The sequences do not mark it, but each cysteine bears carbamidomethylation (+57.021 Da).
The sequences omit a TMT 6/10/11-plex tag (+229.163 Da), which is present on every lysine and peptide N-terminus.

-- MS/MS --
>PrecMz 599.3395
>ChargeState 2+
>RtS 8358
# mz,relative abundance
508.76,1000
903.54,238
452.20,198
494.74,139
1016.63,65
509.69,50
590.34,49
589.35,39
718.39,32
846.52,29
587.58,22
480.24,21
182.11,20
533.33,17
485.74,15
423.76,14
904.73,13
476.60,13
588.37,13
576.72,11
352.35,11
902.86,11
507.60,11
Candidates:
1) FLVEQGIY (prob. 0.99)
Modifications: only the fixed ones
Calculated mass: 1196.6644 Da
Mass error: +0.0 ppm
Share of listed intensity explained: 25%
Bond coverage: 5 of 7
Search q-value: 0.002
Neutral mass: 1196.664 Da
Residues the ladder does not order: F1-V3
What each peak is:
* 182.11 = y(1)
* 480.24 = y(4)
* 589.35 = b(3)
* 590.34 = p-H2O++
* 718.39 = b(4)
* 846.52 = b(5)
* 903.54 = b(6)
* 904.73 = b(6) 13C
* 1016.63 = b(7)

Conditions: In terms of species, the sample is from Paratrimastix pyriformis. Experimental condition: material: cells; tmt channels: differential centrifugation subcellular fractions (LOPIT). The proteins had been digested by trypsin. The fragmentation method was CID, and the measurements were made on Orbitrap Fusion. Low-resolution MS/MS; allow 0.5 m/z on fragment masses.